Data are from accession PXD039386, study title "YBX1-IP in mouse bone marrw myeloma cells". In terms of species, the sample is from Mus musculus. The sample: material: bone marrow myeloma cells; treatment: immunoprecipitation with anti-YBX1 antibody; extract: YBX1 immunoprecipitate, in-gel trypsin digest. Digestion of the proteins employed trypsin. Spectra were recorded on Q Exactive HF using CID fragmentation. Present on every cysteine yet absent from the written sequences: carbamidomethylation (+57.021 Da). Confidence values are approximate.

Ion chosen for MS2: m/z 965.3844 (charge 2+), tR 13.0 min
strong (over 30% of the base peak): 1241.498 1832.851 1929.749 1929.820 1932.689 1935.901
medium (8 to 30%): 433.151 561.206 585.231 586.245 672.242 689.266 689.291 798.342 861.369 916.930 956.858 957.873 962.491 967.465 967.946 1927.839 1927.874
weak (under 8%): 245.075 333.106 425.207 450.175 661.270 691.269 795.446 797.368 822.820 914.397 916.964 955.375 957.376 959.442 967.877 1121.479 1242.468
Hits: unassigned